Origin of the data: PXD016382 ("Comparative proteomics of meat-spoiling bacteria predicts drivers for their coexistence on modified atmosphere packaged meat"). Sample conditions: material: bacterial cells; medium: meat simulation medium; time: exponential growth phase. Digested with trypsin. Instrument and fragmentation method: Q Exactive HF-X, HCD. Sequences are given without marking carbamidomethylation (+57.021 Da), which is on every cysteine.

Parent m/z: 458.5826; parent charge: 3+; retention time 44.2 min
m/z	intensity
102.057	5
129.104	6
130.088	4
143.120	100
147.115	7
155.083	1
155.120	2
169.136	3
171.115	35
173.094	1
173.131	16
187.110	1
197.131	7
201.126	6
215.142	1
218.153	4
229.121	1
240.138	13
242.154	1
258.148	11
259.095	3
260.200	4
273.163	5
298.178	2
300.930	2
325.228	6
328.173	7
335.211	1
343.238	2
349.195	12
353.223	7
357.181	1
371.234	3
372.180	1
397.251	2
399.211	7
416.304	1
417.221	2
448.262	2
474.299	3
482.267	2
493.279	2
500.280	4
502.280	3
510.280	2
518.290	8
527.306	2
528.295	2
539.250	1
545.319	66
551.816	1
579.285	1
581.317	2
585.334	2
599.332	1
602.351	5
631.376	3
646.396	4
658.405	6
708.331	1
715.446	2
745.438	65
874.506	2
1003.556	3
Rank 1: EKLENELEELK, 90%
Precursor mass error: +12.6 ppm | Intensity explained: 16% | Bonds covered: 7 of 10 | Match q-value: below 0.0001 | Neutral mass: 1372.726 Da | Order not fixed by the main ion series: E1-K2, N5-E6
Assignments:
m/z 102.057: a1
m/z 129.104: y1-H2O
m/z 130.088: y1-NH3
m/z 147.115: y1
m/z 240.138: b2-H2O
m/z 258.148: b2
m/z 260.200: y2
m/z 343.238: a3
m/z 353.223: b3-H2O
m/z 371.234: b3
m/z 482.267: b4-H2O
m/z 500.280: b4
m/z 518.290: y4
m/z 631.376: y5
Another precursor seems to contribute: AVSIPVMAK [z=2] - b2 171.115, y2 218.153, y3 349.195, y4 448.262, y5 545.319, y6 658.405, y7 745.438